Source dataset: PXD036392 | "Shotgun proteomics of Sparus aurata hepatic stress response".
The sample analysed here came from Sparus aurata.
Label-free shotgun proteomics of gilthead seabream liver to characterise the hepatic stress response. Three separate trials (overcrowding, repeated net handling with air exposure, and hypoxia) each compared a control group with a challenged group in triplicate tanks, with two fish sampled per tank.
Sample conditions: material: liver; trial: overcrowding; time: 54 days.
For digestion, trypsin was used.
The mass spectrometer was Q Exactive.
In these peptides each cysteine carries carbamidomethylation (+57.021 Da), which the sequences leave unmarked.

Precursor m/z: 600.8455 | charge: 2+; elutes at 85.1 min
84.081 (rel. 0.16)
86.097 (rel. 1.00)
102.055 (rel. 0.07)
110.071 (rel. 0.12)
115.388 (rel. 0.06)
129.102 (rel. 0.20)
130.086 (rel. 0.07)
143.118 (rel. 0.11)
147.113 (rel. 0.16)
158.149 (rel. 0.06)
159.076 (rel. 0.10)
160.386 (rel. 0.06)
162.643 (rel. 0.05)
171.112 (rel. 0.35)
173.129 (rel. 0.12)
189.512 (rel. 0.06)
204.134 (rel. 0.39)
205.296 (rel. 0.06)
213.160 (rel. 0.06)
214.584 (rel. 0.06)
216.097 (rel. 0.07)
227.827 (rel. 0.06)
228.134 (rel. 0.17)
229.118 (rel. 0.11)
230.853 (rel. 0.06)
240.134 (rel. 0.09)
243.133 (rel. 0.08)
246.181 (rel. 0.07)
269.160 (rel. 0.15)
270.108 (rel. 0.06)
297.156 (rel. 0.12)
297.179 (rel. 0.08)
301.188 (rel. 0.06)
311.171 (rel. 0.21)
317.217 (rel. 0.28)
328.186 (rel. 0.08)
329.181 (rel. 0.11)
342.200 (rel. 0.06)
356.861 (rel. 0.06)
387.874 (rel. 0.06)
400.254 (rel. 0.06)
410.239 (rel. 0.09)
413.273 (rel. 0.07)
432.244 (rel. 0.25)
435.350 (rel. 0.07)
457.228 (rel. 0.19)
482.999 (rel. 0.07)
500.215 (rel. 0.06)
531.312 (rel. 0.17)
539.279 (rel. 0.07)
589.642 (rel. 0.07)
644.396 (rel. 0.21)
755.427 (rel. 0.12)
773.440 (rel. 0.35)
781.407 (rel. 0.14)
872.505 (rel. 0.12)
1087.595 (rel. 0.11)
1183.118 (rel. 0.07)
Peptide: LGGTVELVDIGK, probability 99%
PTMs: none
Calculated mass: 1199.6762 Da
Protein: Cytosolic non-specific dipeptidase (CNDP2, A0A671W6L7)
Peak identities: 84.081 = immonium K-NH3 | 86.097 = immonium L/I | 102.055 = immonium E | 129.102 = y1-H2O | 130.086 = y1-NH3 | 143.118 = a2 | 147.113 = y1 | 159.076 = internal GT | 171.112 = b2 | 204.134 = y2 | 213.160 = internal LV | 216.097 = internal GGT | 228.134 = b3 | 229.118 = internal VE | 243.133 = internal EL | 301.188 = a4 | 311.171 = b4-H2O | 317.217 = y3 | 328.186 = internal LVD | 329.181 = b4 | 342.200 = internal VEL | 410.239 = b5-H2O | 432.244 = y4 | 457.228 = internal ELVD | 531.312 = y5 | 539.279 = b6-H2O | 644.396 = y6 | 755.427 = y7-H2O | 773.440 = y7 | 872.505 = y8 | 1087.595 = y11